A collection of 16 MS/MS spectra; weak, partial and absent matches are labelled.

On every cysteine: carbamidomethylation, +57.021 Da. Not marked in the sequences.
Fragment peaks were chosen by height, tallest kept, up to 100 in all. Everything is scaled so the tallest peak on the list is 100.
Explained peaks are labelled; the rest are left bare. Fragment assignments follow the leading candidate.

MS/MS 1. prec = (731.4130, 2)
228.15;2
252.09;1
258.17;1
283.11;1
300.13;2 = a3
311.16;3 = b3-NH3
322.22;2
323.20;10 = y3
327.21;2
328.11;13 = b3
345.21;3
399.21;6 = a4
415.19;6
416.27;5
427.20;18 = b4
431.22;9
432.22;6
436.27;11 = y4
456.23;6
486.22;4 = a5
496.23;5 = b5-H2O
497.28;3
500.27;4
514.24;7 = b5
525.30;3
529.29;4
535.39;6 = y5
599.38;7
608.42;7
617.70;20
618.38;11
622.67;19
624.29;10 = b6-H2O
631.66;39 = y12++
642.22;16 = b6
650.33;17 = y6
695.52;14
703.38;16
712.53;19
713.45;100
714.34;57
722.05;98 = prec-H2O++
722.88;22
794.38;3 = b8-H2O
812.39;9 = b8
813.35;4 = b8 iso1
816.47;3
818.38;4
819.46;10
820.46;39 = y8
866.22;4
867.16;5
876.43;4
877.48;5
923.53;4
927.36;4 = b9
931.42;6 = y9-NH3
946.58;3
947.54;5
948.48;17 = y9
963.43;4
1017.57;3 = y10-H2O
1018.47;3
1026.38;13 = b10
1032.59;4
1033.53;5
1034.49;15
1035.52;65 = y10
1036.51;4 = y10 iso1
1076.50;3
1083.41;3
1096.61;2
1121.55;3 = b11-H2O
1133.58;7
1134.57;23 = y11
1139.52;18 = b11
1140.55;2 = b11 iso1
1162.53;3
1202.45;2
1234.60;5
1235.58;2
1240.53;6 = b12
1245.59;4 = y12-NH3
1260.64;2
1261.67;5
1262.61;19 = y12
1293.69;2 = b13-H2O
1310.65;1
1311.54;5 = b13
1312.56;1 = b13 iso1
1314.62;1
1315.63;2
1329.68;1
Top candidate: AQQVSQGLDVLTAK[+4.0251] - near certain, 99%

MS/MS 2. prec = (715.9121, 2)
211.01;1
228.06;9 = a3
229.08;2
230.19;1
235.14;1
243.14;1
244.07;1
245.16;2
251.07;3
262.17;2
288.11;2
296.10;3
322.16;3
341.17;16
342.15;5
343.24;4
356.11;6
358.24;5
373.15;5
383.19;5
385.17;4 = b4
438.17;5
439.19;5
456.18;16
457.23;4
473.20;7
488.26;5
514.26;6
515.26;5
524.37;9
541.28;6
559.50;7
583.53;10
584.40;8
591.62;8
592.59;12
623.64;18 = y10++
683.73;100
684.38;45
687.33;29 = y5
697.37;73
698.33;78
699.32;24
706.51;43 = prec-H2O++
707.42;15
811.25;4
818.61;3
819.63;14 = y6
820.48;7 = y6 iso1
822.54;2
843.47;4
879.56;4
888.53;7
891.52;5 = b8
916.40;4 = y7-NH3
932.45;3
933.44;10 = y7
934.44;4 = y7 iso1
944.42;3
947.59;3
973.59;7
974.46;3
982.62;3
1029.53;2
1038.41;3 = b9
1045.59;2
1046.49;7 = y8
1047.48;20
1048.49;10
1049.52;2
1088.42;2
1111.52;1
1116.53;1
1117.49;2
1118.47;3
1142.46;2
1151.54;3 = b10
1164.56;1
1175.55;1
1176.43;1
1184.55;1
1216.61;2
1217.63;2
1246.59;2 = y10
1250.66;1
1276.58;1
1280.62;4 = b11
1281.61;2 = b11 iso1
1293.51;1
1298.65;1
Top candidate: LAAELNK[+4.0251]FM[+15.9949]LEK[+4.0251] - near certain, 99%

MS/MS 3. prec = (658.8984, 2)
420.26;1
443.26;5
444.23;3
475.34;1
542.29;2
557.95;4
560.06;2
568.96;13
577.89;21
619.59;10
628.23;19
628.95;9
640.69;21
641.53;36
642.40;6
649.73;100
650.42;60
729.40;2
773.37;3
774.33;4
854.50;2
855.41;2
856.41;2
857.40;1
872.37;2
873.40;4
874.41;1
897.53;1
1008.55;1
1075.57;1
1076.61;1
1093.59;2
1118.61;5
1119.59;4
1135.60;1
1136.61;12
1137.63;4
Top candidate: no peptide assigned

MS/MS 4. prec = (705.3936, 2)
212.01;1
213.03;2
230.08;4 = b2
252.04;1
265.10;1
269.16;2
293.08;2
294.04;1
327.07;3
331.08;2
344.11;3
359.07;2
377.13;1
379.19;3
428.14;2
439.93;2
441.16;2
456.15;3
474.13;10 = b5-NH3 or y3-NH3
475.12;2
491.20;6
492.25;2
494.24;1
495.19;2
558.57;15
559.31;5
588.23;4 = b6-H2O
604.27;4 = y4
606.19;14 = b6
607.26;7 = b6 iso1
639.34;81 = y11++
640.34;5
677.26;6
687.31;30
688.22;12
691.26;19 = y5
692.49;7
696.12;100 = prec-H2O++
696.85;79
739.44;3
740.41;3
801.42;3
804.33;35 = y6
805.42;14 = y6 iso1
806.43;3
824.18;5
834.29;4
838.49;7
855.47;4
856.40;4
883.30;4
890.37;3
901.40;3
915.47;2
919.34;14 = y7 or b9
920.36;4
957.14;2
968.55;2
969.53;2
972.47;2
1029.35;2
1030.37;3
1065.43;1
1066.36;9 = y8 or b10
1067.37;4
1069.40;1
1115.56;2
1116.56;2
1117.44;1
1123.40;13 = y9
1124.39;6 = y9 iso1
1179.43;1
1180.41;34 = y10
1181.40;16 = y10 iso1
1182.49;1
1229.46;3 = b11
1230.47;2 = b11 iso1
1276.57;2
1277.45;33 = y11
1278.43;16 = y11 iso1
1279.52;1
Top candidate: K[+4.0251]PGGFDISLFYR[+6.0201] - near certain, 99%

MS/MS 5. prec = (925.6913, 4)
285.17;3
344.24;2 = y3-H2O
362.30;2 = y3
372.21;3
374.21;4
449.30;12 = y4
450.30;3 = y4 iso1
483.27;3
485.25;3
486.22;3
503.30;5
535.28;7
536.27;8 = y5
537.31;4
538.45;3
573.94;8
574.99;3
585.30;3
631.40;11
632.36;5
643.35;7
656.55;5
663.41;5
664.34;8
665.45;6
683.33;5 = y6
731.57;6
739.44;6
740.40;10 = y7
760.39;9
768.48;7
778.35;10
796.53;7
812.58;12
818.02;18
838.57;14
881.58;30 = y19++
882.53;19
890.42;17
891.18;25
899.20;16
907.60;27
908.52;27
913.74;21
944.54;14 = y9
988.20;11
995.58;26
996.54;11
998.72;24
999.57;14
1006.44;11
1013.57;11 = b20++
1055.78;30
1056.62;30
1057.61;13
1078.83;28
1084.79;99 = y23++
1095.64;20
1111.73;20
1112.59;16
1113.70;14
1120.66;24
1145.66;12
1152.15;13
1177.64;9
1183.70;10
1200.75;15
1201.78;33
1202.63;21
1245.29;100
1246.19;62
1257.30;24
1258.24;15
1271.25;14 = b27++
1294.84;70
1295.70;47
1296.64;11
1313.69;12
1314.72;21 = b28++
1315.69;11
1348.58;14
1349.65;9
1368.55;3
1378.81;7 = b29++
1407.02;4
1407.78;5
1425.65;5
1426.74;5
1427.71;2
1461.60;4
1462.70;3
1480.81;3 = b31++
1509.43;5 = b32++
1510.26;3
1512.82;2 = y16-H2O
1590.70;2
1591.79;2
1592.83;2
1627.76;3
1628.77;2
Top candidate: TFGGFASSSFGEQK[+4.0251]PTGTFSSGGGSVASQGFGFSSPNK[+4.0251] - very likely, 90%

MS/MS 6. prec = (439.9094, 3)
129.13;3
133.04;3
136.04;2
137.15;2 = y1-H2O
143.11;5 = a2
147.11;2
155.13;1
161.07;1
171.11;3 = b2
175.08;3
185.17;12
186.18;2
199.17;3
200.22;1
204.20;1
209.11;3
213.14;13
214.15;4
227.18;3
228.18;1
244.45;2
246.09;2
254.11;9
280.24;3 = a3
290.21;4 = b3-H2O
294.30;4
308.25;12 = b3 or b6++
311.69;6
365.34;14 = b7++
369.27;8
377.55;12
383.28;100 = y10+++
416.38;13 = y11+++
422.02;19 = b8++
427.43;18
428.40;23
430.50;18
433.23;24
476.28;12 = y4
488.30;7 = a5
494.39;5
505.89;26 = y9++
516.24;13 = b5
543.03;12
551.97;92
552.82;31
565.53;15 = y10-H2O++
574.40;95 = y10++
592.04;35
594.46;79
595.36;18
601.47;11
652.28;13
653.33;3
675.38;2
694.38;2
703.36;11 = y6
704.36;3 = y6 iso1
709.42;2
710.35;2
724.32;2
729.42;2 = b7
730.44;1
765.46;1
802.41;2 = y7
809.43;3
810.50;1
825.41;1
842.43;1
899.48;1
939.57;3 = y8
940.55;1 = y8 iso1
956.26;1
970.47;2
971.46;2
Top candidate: AVHAHVNLGYTK[+8.0142] - near certain, 99%

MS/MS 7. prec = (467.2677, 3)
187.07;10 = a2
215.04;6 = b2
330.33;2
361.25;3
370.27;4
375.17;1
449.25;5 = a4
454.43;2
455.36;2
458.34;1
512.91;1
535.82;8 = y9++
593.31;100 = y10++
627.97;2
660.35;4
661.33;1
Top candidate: DVDFELIK[+4.0251]VEGK[+4.0251] - toss-up, 50%; or anything else - toss-up, 50%

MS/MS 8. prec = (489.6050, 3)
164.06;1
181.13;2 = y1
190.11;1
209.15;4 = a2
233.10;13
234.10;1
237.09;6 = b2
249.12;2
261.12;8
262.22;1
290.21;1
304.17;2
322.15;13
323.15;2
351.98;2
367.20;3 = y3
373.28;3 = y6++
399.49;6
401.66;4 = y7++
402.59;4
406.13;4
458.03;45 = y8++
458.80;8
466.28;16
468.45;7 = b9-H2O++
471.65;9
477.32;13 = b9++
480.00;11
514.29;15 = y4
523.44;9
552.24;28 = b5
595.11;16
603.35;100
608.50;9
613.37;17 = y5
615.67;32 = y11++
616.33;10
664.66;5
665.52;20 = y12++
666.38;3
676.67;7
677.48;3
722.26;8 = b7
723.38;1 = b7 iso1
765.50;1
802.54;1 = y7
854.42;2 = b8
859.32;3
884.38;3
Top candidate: HVAEDLGK[+4.0251]VFGER[+6.0201] - near certain, 99%

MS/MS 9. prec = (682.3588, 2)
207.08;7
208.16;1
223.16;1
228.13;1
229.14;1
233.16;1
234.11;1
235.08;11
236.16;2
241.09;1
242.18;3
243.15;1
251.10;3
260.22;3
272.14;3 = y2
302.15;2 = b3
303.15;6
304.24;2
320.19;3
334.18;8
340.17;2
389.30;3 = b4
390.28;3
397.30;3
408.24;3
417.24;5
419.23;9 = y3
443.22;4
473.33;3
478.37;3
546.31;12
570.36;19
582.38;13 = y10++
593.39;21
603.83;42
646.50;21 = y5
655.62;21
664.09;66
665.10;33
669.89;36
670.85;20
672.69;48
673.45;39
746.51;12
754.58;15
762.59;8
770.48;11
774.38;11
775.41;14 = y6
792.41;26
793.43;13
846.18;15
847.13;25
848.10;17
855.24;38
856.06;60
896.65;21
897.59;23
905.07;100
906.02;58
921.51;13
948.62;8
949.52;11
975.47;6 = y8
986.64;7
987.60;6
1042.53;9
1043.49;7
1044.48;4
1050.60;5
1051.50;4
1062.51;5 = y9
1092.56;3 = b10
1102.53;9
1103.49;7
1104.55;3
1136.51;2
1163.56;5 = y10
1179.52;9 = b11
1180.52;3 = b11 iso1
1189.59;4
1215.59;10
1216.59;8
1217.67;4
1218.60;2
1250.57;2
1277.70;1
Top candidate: SLTSSLENIFSR[+10.0083] - toss-up, 45%; or anything else - toss-up, 55%

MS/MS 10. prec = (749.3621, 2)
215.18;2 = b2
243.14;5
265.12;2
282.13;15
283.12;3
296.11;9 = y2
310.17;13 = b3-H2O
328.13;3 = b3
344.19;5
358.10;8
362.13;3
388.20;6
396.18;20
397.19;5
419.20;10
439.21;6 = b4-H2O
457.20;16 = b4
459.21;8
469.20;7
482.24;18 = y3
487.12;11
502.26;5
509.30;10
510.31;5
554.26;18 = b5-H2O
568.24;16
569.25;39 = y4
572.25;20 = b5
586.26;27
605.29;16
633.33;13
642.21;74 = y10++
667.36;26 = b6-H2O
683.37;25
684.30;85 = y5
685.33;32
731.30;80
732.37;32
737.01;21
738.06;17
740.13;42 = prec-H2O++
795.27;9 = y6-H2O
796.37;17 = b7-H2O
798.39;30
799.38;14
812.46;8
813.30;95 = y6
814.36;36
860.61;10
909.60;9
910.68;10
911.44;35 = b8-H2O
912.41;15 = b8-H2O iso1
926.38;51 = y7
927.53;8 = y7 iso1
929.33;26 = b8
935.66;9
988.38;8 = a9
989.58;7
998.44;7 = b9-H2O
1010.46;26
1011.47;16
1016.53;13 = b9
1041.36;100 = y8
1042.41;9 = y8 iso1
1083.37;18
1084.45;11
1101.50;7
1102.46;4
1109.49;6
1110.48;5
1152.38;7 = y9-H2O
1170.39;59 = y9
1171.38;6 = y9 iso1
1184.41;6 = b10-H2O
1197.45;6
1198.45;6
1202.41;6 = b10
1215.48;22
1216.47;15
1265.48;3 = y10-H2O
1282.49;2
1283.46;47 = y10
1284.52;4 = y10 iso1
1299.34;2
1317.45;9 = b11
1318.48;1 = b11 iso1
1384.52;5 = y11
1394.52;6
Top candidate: LTLEDLEDSWDR[+6.0201] - near certain, 99%

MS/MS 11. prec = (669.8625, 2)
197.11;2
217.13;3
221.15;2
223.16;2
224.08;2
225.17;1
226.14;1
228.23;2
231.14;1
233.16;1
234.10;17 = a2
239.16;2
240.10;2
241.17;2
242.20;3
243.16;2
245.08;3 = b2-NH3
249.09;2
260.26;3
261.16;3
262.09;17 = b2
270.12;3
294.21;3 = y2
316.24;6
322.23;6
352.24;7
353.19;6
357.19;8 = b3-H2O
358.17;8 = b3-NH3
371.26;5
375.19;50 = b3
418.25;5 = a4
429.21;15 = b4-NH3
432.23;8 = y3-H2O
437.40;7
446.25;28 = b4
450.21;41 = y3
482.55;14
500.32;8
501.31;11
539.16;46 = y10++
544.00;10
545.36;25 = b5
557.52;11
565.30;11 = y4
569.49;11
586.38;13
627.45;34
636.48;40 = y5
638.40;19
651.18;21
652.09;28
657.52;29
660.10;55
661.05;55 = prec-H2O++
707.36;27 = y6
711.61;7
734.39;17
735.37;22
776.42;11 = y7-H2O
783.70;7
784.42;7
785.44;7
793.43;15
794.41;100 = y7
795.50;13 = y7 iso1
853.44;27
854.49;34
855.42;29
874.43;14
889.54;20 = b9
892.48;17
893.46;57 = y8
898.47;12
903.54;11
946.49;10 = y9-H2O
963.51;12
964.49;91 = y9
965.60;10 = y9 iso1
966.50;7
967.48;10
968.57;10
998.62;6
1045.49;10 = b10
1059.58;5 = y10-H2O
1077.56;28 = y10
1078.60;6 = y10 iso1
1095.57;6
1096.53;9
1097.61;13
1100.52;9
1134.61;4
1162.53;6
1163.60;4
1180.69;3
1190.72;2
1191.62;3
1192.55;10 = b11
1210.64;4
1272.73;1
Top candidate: NFIAVSAAN[+0.9840]RFK - near certain, 99%

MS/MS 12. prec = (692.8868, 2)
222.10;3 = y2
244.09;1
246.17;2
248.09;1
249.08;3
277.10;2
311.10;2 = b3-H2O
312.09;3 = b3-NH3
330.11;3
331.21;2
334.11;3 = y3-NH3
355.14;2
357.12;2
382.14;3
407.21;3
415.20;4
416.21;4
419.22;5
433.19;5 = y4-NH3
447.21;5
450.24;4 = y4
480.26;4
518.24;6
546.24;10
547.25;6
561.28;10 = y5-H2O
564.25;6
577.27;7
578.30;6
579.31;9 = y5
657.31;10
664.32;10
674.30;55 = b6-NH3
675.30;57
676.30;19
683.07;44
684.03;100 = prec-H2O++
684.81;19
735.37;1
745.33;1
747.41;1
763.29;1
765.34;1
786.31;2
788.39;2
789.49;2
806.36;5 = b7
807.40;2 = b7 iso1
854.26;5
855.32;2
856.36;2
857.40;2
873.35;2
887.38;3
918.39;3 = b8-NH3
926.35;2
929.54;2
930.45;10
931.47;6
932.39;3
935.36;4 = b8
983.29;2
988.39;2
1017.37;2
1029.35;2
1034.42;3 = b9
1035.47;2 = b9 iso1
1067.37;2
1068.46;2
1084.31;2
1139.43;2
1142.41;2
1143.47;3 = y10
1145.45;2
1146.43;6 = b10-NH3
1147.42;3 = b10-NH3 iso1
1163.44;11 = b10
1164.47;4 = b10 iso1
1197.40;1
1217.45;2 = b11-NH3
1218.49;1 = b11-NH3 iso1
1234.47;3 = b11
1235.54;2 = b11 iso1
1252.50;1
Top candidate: QISSLR[+6.0201]DEVEAK[+4.0251] - near certain, 99%

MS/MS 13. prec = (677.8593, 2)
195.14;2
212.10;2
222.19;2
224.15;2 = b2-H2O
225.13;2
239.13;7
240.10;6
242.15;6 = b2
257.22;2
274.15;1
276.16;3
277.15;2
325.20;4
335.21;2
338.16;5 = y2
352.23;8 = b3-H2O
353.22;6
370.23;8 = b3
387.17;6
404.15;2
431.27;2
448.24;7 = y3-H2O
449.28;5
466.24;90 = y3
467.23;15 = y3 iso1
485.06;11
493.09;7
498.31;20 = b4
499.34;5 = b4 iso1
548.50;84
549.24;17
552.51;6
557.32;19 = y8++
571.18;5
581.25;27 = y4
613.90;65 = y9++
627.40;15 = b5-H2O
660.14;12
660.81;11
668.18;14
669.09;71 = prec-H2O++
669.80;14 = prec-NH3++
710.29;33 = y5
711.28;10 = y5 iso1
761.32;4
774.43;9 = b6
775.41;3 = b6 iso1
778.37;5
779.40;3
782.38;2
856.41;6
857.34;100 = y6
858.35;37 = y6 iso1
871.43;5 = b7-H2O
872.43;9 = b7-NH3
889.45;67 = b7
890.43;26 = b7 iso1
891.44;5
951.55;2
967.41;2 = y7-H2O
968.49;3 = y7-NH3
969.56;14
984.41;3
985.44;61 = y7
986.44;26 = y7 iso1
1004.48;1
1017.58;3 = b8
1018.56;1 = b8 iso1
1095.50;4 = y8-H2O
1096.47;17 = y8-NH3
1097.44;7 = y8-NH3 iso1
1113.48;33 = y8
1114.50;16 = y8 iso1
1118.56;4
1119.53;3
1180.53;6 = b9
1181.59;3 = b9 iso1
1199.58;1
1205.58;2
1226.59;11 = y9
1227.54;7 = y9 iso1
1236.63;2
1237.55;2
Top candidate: KIQKFEN[+0.9840]QYR - near certain, 99%

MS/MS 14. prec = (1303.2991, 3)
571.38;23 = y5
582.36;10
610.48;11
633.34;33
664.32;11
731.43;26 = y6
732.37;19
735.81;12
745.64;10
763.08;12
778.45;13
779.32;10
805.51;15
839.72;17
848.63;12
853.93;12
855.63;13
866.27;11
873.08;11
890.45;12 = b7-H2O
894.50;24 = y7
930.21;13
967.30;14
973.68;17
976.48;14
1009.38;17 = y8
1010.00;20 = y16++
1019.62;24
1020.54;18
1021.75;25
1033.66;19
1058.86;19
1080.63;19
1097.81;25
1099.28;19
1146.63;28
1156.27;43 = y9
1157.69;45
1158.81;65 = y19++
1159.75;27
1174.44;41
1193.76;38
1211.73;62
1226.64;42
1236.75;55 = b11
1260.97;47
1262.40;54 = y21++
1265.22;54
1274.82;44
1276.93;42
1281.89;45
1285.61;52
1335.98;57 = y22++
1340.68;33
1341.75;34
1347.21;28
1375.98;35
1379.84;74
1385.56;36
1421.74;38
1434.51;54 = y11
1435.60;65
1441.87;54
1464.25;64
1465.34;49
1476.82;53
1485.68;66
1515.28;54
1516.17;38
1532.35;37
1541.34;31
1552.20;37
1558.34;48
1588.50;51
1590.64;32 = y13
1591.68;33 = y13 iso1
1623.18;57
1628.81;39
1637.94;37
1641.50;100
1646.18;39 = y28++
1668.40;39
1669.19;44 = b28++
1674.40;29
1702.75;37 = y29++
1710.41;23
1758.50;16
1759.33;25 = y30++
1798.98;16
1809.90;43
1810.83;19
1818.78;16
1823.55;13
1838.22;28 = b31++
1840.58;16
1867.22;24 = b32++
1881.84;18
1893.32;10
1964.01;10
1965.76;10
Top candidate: EFLLLEYASGLFAHPSLWQ[+0.9840]LGVDYFDYCPELGR at M+1 - likely, 80%; or EFLLLEYASGLFAHPSLWQLGVDYFDYCPELGR at M+2 - long shot, 5%

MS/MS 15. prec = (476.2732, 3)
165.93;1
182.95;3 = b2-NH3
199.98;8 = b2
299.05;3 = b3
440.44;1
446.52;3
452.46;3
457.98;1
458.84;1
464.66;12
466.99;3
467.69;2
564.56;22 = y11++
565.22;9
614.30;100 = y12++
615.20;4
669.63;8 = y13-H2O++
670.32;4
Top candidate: AQVAR[+6.0201]PGGDTIFGK[+4.0251] - toss-up, 60%; or anything else - toss-up, 40%

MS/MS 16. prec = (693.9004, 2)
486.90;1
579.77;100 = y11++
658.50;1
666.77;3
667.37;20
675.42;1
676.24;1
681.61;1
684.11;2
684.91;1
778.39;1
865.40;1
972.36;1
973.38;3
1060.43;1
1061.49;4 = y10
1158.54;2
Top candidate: DLPPVSGSIIWAK[+4.0251] - likely, 80%; or anything else - long shot, 20%

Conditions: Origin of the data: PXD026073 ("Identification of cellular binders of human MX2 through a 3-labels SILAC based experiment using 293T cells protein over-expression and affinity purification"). Origin (species): Homo sapiens. The study searches for cellular proteins that bind the interferon-induced antiviral protein MX2 in human 293T cells. Tagged MX2, MX1, the MX2 R11-13A mutant, GFP or GFP fused to the MX2 amino-terminal domain, or empty vector were over-expressed in cells labelled by 3-plex SILAC, affinity purified, pooled and compared by binding protein ratios. SILAC-labelled 293T cells transfected with tagged constructs; streptavidin affinity purification; pooled samples on SDS-PAGE, in-gel trypsin digestion; nanoLC C18 reversed phase, Orbitrap Velos Pro, data-dependent Top20 CID. Enzymatic digestion was performed using trypsin. The instrument was LTQ Orbitrap Velos. Fragment tolerance: 0.5 m/z.